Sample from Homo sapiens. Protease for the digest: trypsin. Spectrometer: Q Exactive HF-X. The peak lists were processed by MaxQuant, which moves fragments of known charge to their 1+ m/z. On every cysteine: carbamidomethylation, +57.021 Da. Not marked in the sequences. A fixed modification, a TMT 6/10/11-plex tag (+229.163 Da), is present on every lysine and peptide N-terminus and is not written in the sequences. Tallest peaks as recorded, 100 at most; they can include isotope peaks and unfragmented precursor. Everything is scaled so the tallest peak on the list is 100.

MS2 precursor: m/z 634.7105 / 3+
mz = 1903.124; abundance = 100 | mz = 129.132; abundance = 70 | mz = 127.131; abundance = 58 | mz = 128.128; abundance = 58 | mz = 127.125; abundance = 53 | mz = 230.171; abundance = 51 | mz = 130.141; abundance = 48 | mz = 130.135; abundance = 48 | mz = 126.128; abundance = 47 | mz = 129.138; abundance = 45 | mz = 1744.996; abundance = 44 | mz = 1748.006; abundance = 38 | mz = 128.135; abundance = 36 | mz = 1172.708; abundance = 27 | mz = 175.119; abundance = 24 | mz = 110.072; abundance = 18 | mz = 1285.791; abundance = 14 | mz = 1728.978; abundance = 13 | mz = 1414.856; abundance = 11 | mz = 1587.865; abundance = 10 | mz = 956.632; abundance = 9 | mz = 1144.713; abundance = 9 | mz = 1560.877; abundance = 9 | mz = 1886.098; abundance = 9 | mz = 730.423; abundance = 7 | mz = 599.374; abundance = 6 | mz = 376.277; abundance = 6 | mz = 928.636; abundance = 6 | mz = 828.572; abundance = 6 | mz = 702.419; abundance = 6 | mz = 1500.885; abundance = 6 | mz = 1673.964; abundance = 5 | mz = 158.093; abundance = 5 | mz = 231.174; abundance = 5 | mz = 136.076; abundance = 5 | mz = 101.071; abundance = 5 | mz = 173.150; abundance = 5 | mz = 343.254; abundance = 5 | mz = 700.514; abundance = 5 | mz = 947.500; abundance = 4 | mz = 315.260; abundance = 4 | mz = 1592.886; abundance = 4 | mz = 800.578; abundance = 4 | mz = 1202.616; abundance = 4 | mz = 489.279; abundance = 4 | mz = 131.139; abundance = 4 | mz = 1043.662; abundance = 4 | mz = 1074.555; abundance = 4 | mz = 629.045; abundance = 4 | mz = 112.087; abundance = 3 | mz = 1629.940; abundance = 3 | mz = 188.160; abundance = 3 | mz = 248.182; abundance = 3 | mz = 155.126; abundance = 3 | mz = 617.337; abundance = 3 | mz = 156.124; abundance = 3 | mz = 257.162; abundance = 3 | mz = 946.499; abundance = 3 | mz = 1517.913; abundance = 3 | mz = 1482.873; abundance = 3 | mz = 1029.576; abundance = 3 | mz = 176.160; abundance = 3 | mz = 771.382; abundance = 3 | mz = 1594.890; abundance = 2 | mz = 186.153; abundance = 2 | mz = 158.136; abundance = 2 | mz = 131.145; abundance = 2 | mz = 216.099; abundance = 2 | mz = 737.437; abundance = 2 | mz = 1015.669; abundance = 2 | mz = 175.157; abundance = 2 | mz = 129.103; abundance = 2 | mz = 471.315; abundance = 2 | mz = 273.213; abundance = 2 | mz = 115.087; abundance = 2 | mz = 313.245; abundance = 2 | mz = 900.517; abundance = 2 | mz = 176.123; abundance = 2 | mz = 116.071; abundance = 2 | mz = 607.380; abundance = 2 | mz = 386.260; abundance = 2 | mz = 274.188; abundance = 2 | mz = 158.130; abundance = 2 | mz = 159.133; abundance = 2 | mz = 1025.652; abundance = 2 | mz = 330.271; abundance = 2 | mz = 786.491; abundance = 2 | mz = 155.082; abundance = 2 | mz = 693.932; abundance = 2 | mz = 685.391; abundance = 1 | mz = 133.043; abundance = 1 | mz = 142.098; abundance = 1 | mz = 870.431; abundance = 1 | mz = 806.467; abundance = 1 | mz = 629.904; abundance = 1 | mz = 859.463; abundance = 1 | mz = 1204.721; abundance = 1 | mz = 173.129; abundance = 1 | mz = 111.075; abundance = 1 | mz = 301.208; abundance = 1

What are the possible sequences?
* LKQQSELQSQVR - near certain

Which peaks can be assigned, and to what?
101.071 immonium Q | 112.087 immonium R-17 | 126.128 reporter | 127.125 reporter | 127.131 reporter | 128.128 reporter | 128.135 reporter | 129.132 reporter | 129.138 reporter | 130.135 reporter | 130.141 reporter | 131.139 reporter | 131.145 reporter | 158.093 y1-17 | 175.119 y1 | 176.123 y1 M+1 | 230.171 tag ion | 231.174 tag ion M+1 | 257.162 y2-17 | 274.188 y2 | 315.260 a1 | 343.254 b1 | 489.279 y4 | 617.337 y5 | 700.514 b2 | 730.423 y6 | 800.578 a3 | 806.467 b10-17^2 | 828.572 b3 | 859.463 y7 | 928.636 a4 | 946.499 y8 | 956.632 b4 | 1015.669 a5 | 1025.652 b5-18 | 1043.662 b5 | 1074.555 y9 | 1144.713 a6 | 1172.708 b6 | 1202.616 y10 | 1285.791 b7 | 1482.873 b9-18 | 1500.885 b9

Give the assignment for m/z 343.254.
The signal at m/z 343.254 is annotated b1: the first residue (L), charge 1+.

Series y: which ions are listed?
y1, y2, y4, y5, y6, y7, y8, y9 and y10.